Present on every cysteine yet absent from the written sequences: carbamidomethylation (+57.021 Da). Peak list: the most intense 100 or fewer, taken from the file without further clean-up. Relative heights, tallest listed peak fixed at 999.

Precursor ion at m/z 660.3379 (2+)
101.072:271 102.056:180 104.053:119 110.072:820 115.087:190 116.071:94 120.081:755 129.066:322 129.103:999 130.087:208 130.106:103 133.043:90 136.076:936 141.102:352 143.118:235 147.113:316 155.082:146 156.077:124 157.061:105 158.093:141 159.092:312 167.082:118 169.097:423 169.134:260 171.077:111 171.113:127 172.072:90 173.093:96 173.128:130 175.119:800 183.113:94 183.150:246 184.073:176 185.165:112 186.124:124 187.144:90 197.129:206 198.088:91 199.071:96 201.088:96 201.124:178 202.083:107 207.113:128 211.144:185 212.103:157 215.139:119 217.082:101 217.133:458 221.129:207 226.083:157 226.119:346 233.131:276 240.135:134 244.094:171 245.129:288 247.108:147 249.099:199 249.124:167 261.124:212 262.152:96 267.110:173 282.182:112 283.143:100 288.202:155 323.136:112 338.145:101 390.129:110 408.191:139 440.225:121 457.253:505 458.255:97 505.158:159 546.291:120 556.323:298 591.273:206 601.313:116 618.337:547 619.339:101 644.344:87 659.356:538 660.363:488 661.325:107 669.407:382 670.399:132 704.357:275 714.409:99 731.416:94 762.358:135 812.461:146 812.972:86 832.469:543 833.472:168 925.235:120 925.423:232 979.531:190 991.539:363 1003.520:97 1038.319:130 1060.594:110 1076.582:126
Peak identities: y1+ at 175.12; y4+ at 457.25; y5+ at 556.32; y6+ at 669.41; y7+ at 832.47; y8+ at 979.53; y9+ at 1076.58; b2+ at 244.09; y1-NH3+ at 158.09; y4-NH3+ at 440.23; b2-H2O+ at 226.08; b3-H2O+ at 323.14; a1+ at 102.06; int(PQG) at 283.14; int(PFY) at 408.19; immonium Q at 101.07; immonium F at 120.08; immonium Y at 136.08; y4+ iso1 at 458.26; y7+ iso1 at 833.47
Best match: ENPFYIVPQGR
Probability correct: 0.99
Modifications: none | Formula: C61H90N16O17 | Precursor mass error: -4.3 ppm | Intensity explained: 28% | Protein: Structural maintenance of chromosomes protein (NCU07554, Q7S024) | Position in protein: 133-143 | Taxon: Neurospora crassa | Measured neutral mass: 1318.661 Da | Order taken from the database: E1-N2, P8-G10

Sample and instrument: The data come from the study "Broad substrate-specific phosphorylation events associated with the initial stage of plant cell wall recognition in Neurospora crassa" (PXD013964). The analysed material came from Neurospora crassa. Conditions of this sample: strain: FGSC 2489; genotype: wild type; medium: Vogel's salts, pre-grown on 2% sucrose; treatment: D-galacturonic acid + L-rhamnose; dose: 1 mM each; time: 2 minute. Proteins were digested with trypsin. Note that the instrument was Q Exactive.